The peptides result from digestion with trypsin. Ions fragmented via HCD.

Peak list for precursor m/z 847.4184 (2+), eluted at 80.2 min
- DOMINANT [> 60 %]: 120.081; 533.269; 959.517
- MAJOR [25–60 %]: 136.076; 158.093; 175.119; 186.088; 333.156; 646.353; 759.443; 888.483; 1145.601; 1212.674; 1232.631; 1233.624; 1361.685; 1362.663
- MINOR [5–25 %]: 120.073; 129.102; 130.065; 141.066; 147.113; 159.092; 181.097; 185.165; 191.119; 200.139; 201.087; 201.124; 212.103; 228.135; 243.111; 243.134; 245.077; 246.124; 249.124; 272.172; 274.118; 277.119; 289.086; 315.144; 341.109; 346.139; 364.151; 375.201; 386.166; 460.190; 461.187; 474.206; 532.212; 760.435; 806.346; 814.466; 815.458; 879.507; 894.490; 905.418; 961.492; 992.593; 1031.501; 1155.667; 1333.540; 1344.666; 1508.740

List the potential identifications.
NAFESWAELLGTAER
Confidence: very high

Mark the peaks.
120.081 [Imm-F]; 959.517 [y9]; 533.269 [y5]; 1233.624 [y11 iso1]; 1232.631 [y11]; 333.156 [b3]; 888.483 [y8]; 186.088 [b2]; 646.353 [y6]; 1361.685 [y12]; 1145.601 [y10]; 158.093 [a2]; 759.443 [y7]; 175.119 [y1]; 277.119 [internal FE]; 1508.740 [y13]; 806.346 [b7]; 274.118 [internal SW]; 159.092 [Imm-W]; 364.151 [internal FES]; 201.087 [internal AE]; 375.201 [y3]; 315.144 [b3-H2O]; 249.124 [internal FE-CO]; 532.212 [b5-NH3]; 243.134 [internal EL]; 346.139 [internal FES-H2O]; 246.124 [internal SW-CO]